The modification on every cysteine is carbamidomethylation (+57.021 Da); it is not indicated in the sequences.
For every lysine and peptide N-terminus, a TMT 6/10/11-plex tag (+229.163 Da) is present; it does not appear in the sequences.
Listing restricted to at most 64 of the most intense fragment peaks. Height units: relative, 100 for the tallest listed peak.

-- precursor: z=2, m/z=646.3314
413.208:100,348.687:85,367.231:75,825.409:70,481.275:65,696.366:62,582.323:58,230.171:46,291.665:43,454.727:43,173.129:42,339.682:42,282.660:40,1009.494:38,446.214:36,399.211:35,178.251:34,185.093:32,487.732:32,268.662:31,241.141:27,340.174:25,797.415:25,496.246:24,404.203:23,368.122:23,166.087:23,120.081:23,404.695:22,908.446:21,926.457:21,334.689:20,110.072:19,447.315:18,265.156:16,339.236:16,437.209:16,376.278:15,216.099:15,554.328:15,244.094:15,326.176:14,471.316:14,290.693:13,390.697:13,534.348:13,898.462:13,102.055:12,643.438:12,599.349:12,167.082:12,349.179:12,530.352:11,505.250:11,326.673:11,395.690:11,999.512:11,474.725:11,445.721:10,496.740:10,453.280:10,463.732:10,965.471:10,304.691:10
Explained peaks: Imm-E = 102.055 | Imm-H = 110.072 | Imm-F = 120.081 | y1 = 166.087 | NT internal = 216.099 | intact tag = 230.171 | NE internal = 244.094 | y2 = 265.156 | a1 = 339.236 | b4-H2O++ = 339.682 | b4-NH3++ = 340.174 | b4++ = 348.687 | b1 = 367.231 | b5-H2O++ = 404.203 | b5-NH3++ = 404.695 | b5++ = 413.208 | a2 = 453.280 | b6-H2O++ = 454.727 | b6++ = 463.732 | b2 = 481.275 | b7-H2O++ = 505.250 | a3 = 554.328 | b3 = 582.323 | b4 = 696.366 | a5 = 797.415 | b5 = 825.409 | a6 = 898.462 | b6-H2O = 908.446 | b6 = 926.457 | b7-H2O = 1009.494
Proposed peptide: HNTNETTVF
Certainty: 99%
PTMs: only the fixed ones
Monoisotopic mass: 1290.6407 Da
Error: +5.8 ppm
Bond coverage: 8 of 8
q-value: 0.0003
From protein: Transcriptional regulator, MarR family (Dhaf_2084, B8FRY3)
Location: 41-49
Peptide ends: one end was not made by the enzyme

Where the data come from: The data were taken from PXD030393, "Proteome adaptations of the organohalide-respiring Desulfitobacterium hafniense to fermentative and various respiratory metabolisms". The analysed material came from Desulfitobacterium hafniense DCB-2. The peptides result from digestion with trypsin. Fragment spectra were generated by HCD and measured on Orbitrap Fusion Lumos.